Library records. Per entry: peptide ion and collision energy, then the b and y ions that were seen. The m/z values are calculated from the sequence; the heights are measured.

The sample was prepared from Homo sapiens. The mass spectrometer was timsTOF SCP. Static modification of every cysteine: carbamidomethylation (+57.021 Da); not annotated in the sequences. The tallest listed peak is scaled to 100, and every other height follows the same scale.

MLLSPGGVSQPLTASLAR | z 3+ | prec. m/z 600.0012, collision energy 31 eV
[358.216, 60] b3
[414.751, 93] y8^2
[445.248, 33] b4
[446.272, 41] y4
[517.309, 85] y5
[542.301, 36] b5
[618.357, 73] y6
[656.344, 16] b7
[677.378, 100] y14^2
[720.894, 30] y15^2
[731.441, 38] y7
[755.412, 25] b8
[828.494, 50] y8
[842.444, 18] b9
[956.552, 46] y9
[970.503, 16] b10

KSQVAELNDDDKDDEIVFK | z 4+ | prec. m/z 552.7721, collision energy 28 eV
[393.250, 84] y3
[514.298, 82] b5
[612.293, 100] y10^2
[643.341, 76] b6
[726.828, 34] y12^2
[756.425, 39] b7
[783.370, 45] y13^2
[847.891, 66] y14^2
[865.430, 57] y7

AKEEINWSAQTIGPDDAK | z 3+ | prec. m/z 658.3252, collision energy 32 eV
[329.182, 44] b3
[458.225, 50] b4
[571.309, 68] b5
[758.376, 37] y14^2
[822.897, 100] y15^2
[878.413, 81] b16^2
[887.418, 75] y16^2
[913.931, 45] b17^2

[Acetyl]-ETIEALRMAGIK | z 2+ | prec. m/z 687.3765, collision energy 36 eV
[317.218, 51] y3
[386.192, 45] b3
[388.255, 35] y4
[515.235, 50] b4
[586.272, 41] b5
[675.397, 100] y6
[788.481, 48] y7
[859.518, 41] y8
[988.561, 50] y9

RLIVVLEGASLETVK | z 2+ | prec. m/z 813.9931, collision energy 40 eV
[347.229, 84] y3
[476.271, 65] y4
[482.345, 60] b4
[581.413, 59] b5
[676.388, 67] y6
[694.497, 69] b6
[804.446, 50] y8
[823.540, 55] b7
[951.599, 6] b9
[1145.641, 42] y11
[1151.715, 100] b11

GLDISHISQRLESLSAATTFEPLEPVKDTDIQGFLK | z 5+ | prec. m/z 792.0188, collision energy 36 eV
[260.197, 52] y2
[399.224, 35] b4
[407.265, 51] y3
[464.287, 32] y4
[582.817, 61] y10^2
[592.345, 43] y5
[623.315, 30] b6
[675.362, 59] b12^2
[680.877, 54] y12^2
[705.429, 32] y6
[718.878, 43] b13^2
[736.399, 46] b7
[745.398, 44] y13^2
[775.420, 60] b14^2
[801.940, 41] y14^2
[818.936, 69] b15^2
[820.456, 44] y7
[850.467, 80] y15^2
[854.455, 42] b16^2
[889.973, 39] b17^2
[914.988, 47] y16^2
[921.504, 31] y8
[940.497, 58] b18^2
[988.522, 100] y17^2
[991.021, 40] b19^2
[1036.531, 19] y9
[1064.555, 42] b20^2
[1107.591, 29] b10
[1360.747, 31] y12

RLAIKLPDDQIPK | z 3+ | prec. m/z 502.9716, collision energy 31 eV
[244.166, 31] y2
[341.230, 34] b3
[348.250, 100] b6^2
[396.776, 31] b7^2
[406.711, 36] y7^2
[454.290, 44] b8^2
[454.314, 61] b4
[463.253, 32] y8^2
[485.308, 34] y4
[511.803, 50] b9^2
[575.833, 32] b10^2
[582.409, 100] b5
[600.335, 37] y5
[695.493, 25] b6
[715.362, 29] y6
[812.415, 34] y7

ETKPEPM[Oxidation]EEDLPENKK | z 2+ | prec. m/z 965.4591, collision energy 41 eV
[389.251, 100] y3
[585.288, 83] b5
[615.346, 75] y5
[728.430, 92] y6
[843.457, 47] y7

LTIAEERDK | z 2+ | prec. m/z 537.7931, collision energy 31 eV
[215.139, 61] b2
[399.260, 38] b4
[528.303, 19] b5
[547.283, 76] y4
[676.326, 64] y5
[747.363, 63] y6
[813.446, 83] b7
[860.447, 72] y7
[928.473, 79] b8
[961.495, 100] y8

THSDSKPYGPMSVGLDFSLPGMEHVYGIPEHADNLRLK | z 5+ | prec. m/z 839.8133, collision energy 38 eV
[239.114, 52] b2
[441.173, 67] b4
[458.712, 92] b8^2
[483.778, 83] y8^2
[487.222, 100] b9^2
[596.825, 88] y10^2
[601.269, 60] b11^2
[644.785, 7] b12^2
[653.367, 52] y11^2
[656.300, 36] b6
[694.319, 96] b13^2
[722.830, 59] b14^2
[758.452, 23] y6
[763.410, 49] y13^2
[779.372, 27] b15^2
[829.489, 70] y7
[836.885, 62] b16^2
[881.473, 51] y15^2
[910.420, 50] b17^2
[916.416, 51] b8
[953.936, 79] b18^2
[973.437, 45] b9
[1010.478, 55] b19^2
[1011.515, 44] y17^2
[1088.552, 62] y19^2
[1192.643, 19] y10

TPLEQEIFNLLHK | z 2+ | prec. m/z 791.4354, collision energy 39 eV
[284.172, 55] y2
[312.192, 65] b3
[397.256, 49] y3
[441.234, 97] b4
[510.340, 56] y4
[569.293, 53] b5
[624.383, 81] y5
[698.336, 100] b6
[771.451, 71] y6
[811.420, 64] b7
[884.535, 36] y7
[1013.578, 86] y8
[1141.636, 78] y9
[1298.699, 17] b11
[1383.763, 28] y11

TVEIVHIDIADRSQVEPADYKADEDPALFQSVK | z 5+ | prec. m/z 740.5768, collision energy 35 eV
[330.166, 12] b3
[333.213, 49] y3
[361.216, 51] y6^2
[443.250, 62] b4
[445.261, 73] y8^2
[461.272, 53] y4
[542.318, 44] b5
[608.340, 100] y5
[679.377, 30] b6
[721.424, 82] y6
[725.388, 42] b13^2
[792.461, 39] y7
[805.907, 48] y14^2
[889.514, 49] y8
[903.473, 62] b16^2
[987.518, 41] b18^2
[1011.986, 67] y18^2
[1020.572, 8] b9
[1045.032, 51] b19^2

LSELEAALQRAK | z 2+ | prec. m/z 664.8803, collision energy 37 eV
[218.150, 53] y2
[330.166, 57] b3
[374.251, 72] y3
[443.250, 60] b4
[502.310, 48] y4
[572.293, 55] b5
[615.394, 52] y5
[643.330, 54] b6
[686.431, 100] y6
[714.367, 73] b7
[757.468, 59] y7
[886.510, 53] y8
[999.595, 31] y9
[1111.611, 42] b10
[1128.637, 36] y10
[1215.669, 23] y11

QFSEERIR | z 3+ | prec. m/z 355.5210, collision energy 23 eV
[287.177, 68] y4^2
[288.203, 32] y2
[351.698, 36] y5^2
[395.214, 100] y6^2
[444.304, 32] y3
[445.722, 38] b7^2
[468.749, 69] y7^2
[492.209, 15] b4
[573.347, 8] y4
[789.421, 20] y6